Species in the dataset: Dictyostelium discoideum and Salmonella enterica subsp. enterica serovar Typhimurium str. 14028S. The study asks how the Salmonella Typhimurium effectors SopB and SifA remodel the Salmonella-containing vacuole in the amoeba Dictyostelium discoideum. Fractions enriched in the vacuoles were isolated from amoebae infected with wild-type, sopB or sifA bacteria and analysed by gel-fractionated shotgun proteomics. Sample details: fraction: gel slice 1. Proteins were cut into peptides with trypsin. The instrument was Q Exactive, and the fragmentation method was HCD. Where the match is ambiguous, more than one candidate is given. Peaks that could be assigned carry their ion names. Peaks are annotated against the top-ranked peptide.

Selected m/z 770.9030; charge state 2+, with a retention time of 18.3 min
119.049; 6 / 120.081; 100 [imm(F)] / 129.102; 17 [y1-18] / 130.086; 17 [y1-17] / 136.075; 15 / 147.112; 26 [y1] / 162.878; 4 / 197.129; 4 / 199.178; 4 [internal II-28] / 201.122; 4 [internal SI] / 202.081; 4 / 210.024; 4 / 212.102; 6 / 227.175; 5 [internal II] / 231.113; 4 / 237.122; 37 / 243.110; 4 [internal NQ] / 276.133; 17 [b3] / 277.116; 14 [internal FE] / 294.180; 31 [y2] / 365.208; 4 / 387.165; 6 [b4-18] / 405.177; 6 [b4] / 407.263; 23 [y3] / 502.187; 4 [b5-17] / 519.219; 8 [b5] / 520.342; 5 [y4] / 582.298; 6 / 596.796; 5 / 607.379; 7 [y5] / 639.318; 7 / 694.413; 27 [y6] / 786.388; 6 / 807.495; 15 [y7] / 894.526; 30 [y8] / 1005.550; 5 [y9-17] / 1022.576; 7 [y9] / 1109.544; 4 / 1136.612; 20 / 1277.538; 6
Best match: AGFENQSISSIIFK, probability 0.99
Modified residues: none; Intensity explained: 73%; Cleavages seen: 11 of 13; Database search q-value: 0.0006; Protein's organism: Dictyostelium discoideum; Measured neutral mass: 1539.791 Da; Residues the ladder does not order: A1-F3